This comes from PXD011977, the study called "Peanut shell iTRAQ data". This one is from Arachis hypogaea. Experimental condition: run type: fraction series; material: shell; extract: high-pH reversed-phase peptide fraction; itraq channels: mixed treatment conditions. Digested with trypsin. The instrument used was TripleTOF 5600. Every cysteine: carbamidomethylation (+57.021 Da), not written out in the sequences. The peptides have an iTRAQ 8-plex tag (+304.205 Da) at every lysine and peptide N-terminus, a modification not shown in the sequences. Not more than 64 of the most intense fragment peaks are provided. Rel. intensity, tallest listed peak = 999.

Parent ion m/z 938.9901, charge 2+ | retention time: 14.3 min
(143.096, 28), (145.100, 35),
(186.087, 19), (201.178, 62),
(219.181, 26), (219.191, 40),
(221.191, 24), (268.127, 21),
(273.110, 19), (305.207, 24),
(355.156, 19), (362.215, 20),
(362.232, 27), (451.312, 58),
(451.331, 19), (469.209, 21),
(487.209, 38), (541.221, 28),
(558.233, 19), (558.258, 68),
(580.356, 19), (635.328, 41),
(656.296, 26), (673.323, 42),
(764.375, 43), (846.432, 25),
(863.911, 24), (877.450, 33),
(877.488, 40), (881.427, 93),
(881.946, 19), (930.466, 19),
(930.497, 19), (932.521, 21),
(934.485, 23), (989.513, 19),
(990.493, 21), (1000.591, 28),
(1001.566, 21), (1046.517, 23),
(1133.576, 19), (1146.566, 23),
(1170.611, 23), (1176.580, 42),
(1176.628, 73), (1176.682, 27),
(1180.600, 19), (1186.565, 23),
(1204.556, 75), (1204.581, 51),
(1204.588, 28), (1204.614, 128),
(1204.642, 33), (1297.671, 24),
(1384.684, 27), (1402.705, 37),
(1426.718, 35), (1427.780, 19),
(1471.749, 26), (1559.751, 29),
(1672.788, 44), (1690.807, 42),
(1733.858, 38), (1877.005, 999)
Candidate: GSGEEIGTYVEK (0.90)
Modified residues: only the fixed ones | Formula: C68[13C]14H133N19[15N]2O28 | Theoretical neutral mass: 1876.0039 Da | Intensity explained: 43% | Backbone bonds with an ion: 7 of 11 | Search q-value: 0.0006 | Order not fixed by the main ion series: S2-E4, T8-V10
Fragment assignments: {"b1": 362.232, "y1": 451.312, "y2": 580.356, "b4": 635.328, "b5": 764.375, "b6": 877.450, "precursor-NH3^2": 930.497, "b7": 934.485, "b9-H2O": 1180.600, "b10": 1297.671, "b11": 1426.718, "precursor": 1877.005}